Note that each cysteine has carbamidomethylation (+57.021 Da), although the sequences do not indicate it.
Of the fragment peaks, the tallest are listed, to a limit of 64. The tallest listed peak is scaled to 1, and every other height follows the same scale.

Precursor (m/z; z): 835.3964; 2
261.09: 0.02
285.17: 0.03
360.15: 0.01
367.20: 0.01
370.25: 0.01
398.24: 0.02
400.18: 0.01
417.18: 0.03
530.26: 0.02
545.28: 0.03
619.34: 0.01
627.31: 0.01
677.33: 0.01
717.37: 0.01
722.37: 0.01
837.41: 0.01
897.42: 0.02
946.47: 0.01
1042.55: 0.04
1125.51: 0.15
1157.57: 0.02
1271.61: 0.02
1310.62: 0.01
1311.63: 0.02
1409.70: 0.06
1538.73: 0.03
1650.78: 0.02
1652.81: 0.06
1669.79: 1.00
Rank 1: MEVGKPMGYFYGYK
ID confidence: very high
Calculated mass: 1668.7680 Da; Mass error: +6.1 ppm; Bonds covered: 9 of 13; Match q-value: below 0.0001; Source protein: TonB-linked outer membrane protein, SusC/RagA family (SAMN05444388_105177, A0A1M5NZ50); Location: 787-800; Organism: Flavobacterium johnsoniae; Stretches of unproven order: P6-M7, G8-Y9, G12-K14
Assignments:
261.09: 0.02 "b2"
285.17: 0.03 "unassigned"
360.15: 0.01 "unassigned"
367.20: 0.01 "y3"
370.25: 0.01 "unassigned"
398.24: 0.02 "unassigned"
400.18: 0.01 "unassigned"
417.18: 0.03 "b4"
530.26: 0.02 "y4"
545.28: 0.03 "b5"
619.34: 0.01 "unassigned"
627.31: 0.01 "y10^2+"
677.33: 0.01 "y5"
717.37: 0.01 "unassigned"
722.37: 0.01 "unassigned"
837.41: 0.01 "unassigned"
897.42: 0.02 "y7"
946.47: 0.01 "unassigned"
1042.55: 0.04 "unassigned"
1125.51: 0.15 "y9"
1157.57: 0.02 "unassigned"
1271.61: 0.02 "unassigned"
1310.62: 0.01 "y11"
1311.63: 0.02 "y11 13C"
1409.70: 0.06 "y12"
1538.73: 0.03 "y13"
1650.78: 0.02 "unassigned"
1652.81: 0.06 "unassigned"
1669.79: 1.00 "unassigned"
Further peaks fit a co-eluting peptide: GAVGINDPDIEVNVEK/2 at m/z 834.92, with b5 398.24, y6 717.37, y9 1042.55, y10 1157.57, y11 1271.61

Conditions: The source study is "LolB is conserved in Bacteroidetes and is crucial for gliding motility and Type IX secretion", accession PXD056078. The sample analysed here came from Flavobacterium johnsoniae. Proteins were proteolysed with trypsin. The mass spectrometer was timsTOF Pro.